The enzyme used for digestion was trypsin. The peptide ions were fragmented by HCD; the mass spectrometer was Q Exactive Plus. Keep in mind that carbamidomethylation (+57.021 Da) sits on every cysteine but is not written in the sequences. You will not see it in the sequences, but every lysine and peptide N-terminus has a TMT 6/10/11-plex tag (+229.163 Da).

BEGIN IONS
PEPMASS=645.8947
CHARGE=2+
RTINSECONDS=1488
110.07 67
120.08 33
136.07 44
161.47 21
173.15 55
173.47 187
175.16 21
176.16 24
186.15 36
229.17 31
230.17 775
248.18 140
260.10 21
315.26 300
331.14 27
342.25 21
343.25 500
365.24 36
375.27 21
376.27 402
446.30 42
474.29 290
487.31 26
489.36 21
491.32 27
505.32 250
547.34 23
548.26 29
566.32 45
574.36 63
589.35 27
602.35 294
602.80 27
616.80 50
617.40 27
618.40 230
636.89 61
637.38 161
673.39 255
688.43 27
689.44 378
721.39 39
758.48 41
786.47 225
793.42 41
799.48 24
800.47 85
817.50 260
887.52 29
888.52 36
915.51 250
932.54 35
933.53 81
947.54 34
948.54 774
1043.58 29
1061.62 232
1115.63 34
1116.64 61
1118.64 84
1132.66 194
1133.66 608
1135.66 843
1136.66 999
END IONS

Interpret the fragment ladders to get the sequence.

For the precursor at m/z 645.8947 in charge state 2+, the neutral mass is 1289.775 Da.

y ladder, read from the C-terminal end, beginning with water plus a proton (19.018):
y1 376.27: +357.25 = K(+229.16)
y2 505.32: +129.05 = E
y3 618.40: +113.08 = L/I
y4 689.44: +71.04 = A
y5 817.50: +128.06 = Q
y6 948.54: +131.04 = M
Taking the last y ion from MH+ leaves 342.24 = L/I with the terminal +229.16

b series (read from the N-terminus; start 1.007, a proton):
b1 343.25: +342.24 = L/I with the terminal +229.16
b2 474.29: +131.04 = M
b3 602.35: +128.06 = Q
b4 673.39: +71.04 = A
b5 786.47: +113.08 = L/I
b6 915.51: +129.04 = E
Subtracting water and the last b ion from MH+: 357.26 = K(+229.16)

For the matched peptide, IMQALEK, the calculated mass is 1289.778 Da. The masses do not tell L from I, so that choice is not read from the ladders.

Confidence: 0.99
Annotated peaks: 230.17 = intact tag, 260.10 = MQ internal, 315.26 = a1, 331.14 = MQA internal, 343.25 = b1, 376.27 = y1, 446.30 = a2, 474.29 = b2, 487.31 = y2-H2O, 505.32 = y2, 574.36 = a3, 602.35 = b3, 618.40 = y3, 636.89 = precursor-H2O++, 637.38 = precursor-NH3++, 673.39 = b4, 689.44 = y4, 758.48 = a5, 786.47 = b5, 799.48 = y5-H2O, 800.47 = y5-NH3, 817.50 = y5, 887.52 = a6, 915.51 = b6, 948.54 = y6